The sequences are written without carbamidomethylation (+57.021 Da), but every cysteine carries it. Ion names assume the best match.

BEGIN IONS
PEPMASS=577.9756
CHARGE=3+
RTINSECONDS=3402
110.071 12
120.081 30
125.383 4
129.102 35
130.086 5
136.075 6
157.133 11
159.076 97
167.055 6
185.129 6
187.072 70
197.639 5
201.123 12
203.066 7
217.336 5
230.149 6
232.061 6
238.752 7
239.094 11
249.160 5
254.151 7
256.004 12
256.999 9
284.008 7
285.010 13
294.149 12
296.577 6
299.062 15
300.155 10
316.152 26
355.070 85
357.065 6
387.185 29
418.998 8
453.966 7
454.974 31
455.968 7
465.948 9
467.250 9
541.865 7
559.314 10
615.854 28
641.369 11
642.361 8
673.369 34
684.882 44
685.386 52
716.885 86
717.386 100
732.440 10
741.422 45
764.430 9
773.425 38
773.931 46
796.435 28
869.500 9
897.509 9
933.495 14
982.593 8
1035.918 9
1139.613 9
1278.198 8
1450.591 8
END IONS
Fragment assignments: 294.15 y2; 796.44 y6; 933.50 y7; 467.25 y7++; 559.31 y9++; 615.85 y10++; 673.37 y11++; 716.89 y12++; 773.43 y13++; 187.07 b2; 300.16 b3; 387.19 b4; 129.10 y1-H2O; 130.09 y1-NH3; 230.15 y2-CH4SO; 732.44 y6-CH4SO; 869.50 y7-CH4SO; 641.37 y11-CH4SO++; 684.88 y12-CH4SO++; 741.42 y13-CH4SO++; 764.43 y13-H2O++; 159.08 a2; 157.13 int. AL-CO; 185.13 int. AL; 201.12 int. LS; 203.07 int. SD; 316.15 int. LSD; 110.07 imm(H); 120.08 imm(F); 685.39 y12-CH4SO++ M+1; 717.39 y12++ M+1; 773.93 y13++ M+1
Peptide call: DALSDLALHFLNKM[Oxidation]K
How sure: confident
Modifications: oxidation on M14 | Formula: C77H126N20O23S | Precursor error: +1.4 ppm | Matched intensity: 73% | Backbone bonds with an ion: 8 of 14 | Species: Homo sapiens | Precursor neutral mass: 1730.905 Da | Stretches of unproven order: D1-A2, A7-L8, F10-K13, M14-K15

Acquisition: Sample: Homo sapiens. The digesting enzyme was trypsin. The fragmentation method was HCD.